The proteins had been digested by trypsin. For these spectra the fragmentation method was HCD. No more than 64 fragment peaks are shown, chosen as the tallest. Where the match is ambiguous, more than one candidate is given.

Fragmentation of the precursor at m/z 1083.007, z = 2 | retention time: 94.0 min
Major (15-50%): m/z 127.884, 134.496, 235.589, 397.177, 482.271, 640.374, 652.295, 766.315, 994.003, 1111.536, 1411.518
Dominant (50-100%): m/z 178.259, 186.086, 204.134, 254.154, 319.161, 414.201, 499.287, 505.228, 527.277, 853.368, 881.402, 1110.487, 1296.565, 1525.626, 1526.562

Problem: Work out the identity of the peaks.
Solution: y2 (204.134) | y3 (319.161) | y5 (505.228) | y6 (652.295) | y8 (853.368) | y11 (1110.487) | y13 (1296.565) | y15 (1525.626) | b2 (186.086) | b4 (414.201) | b5 (527.277) | b6 (640.374) | b4-NH3 (397.177) | a5 (499.287)

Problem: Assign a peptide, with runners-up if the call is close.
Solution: GQLDLINDGEGSLSNFADN[Deamidated]GK (99%)

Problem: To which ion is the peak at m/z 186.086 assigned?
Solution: m/z 186.086 is identified as b2, representing the first 2 residues (GQ), charge 1+.

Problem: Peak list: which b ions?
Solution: b2, b4, b5 and b6.

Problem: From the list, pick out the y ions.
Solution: y2, y3, y5, y6, y8, y11, y13 and y15.